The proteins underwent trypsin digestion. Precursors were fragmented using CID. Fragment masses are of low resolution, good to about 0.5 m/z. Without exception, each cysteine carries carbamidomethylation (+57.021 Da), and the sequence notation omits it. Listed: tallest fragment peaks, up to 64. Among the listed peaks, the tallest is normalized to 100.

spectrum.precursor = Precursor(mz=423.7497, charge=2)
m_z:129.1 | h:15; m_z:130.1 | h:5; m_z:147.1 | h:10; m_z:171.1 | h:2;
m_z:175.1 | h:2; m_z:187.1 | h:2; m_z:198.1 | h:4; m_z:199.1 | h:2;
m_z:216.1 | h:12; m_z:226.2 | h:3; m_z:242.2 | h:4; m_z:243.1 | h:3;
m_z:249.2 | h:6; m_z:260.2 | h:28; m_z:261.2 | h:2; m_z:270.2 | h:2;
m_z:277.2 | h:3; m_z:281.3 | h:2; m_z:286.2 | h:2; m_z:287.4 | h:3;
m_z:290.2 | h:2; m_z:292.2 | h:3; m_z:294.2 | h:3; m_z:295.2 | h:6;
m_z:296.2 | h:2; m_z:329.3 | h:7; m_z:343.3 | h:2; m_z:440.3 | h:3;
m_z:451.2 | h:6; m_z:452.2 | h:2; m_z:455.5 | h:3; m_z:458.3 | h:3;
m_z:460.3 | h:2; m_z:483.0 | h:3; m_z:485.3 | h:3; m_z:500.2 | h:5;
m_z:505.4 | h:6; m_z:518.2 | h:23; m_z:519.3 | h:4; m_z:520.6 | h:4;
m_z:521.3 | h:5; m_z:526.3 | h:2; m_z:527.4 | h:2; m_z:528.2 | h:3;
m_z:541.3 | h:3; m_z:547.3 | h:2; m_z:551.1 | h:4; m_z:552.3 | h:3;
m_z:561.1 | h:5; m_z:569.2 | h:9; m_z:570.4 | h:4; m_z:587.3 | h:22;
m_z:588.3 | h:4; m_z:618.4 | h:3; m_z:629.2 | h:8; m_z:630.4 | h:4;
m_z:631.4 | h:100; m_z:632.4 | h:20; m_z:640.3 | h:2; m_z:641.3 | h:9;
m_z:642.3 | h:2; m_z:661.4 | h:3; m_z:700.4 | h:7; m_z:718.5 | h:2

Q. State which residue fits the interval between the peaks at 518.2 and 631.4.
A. The observed gap, 113.2, agrees with the residue mass of leucine or isoleucine (L/I), 113.1.

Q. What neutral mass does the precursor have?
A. Multiplying (m/z − 1.00728) by 2 gives a neutral mass of 845.485 Da.

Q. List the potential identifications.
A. SKLEELK, probability 95%

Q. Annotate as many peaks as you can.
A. 129.1 is y1-H2O | 147.1 is y1 | 198.1 is b2-H2O | 216.1 is b2 | 242.2 is y2-H2O | 260.2 is y2 | 329.3 is b3 | 440.3 is b4-H2O | 458.3 is b4 | 500.2 is y4-H2O | 518.2 is y4 | 519.3 is y4 isotope | 569.2 is b5-H2O | 570.4 is b5-H2O isotope | 587.3 is b5 | 588.3 is b5 isotope | 631.4 is y5 | 632.4 is y5 isotope | 700.4 is b6

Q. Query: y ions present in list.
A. y1, y2, y4 and y5.

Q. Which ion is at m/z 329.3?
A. m/z 329.3: b3, the first 3 residues (SKL), charge 1+.

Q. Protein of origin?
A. Alpha/beta hydrolase (B9G79_14125, A0A1Z3NB00, Bdellovibrio bacteriovorus), residues 309 to 315 (not unique: other genes encoding it, 1).

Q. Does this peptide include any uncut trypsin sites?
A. n = 1; after K2.